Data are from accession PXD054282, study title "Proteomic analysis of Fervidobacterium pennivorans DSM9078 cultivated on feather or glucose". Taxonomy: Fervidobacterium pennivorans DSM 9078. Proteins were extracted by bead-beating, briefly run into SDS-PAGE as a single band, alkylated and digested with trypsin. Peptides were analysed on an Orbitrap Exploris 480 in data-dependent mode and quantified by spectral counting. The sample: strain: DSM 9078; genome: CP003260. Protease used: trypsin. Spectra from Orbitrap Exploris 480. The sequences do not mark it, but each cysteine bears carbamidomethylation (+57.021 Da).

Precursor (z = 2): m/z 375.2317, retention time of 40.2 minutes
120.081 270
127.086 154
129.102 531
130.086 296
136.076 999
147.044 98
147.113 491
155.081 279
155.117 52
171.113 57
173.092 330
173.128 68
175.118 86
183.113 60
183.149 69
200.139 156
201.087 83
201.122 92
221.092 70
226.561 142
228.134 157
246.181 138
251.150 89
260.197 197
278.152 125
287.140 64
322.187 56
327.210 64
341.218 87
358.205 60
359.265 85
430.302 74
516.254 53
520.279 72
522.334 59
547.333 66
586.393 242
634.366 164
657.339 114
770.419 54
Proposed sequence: YGVAIVK
Match confidence: very high, 99%
Next best: -
Modifications: none
Calculated monoisotopic mass: 748.4483 Da
Error: +0.7 ppm
Explained intensity: 50%
Cleavages seen: 6 of 6
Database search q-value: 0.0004
Organism: Fervidobacterium pennivorans
Peptide ends: one end was not made by the enzyme
Order not shown by the fragments: none
Marked peaks:
y1 147.113
y2 246.181
y3 359.265
y4 430.302
y6 586.393
b2 221.092
y1-H2O 129.102
y1-NH3 130.086
int. GVA 228.134
int. GVAI 341.218
immonium Y 136.076